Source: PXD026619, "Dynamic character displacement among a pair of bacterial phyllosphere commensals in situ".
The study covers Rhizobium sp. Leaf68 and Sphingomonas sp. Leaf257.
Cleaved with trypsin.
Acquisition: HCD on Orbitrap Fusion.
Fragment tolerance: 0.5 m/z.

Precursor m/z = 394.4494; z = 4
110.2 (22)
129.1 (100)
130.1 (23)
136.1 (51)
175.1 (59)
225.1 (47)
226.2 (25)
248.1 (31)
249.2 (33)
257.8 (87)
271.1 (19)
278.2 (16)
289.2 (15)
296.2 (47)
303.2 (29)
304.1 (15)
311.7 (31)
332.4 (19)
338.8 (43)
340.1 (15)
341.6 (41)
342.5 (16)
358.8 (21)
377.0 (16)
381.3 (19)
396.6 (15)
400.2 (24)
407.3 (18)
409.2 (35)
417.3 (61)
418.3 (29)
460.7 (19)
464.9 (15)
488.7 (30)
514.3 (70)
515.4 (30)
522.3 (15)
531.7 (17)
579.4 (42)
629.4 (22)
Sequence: HSAIMDKYDPNKR, 99%
PTMs: none; Formula: C67H107N21O21S; Precursor error: +0.9 ppm; Intensity explained: 50%; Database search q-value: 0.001; Source protein: non-reducing end alpha-L-arabinofuranosidase (N4G62_10715, A0ABU5LRB7); Residues: 306-318; Precursor neutral mass: 1573.768 Da; Residues the ladder does not order: H1-S2, M5-D6
Interpreted peaks:
  175.1 y1+
  303.2 y2+
  417.3 y3+
  514.3 y4+
  257.8 y4++
  629.4 y5+
  396.6 y6++
  460.7 y7++
  225.1 b2+
  296.2 b3+
  409.2 b4+
  531.7 b9++
  278.2 b3-H2O+
  464.9 b8-H2O++
  522.3 b5-H2O+ or b9-H2O++
  136.1 imm(Y)
  515.4 y4+ 13C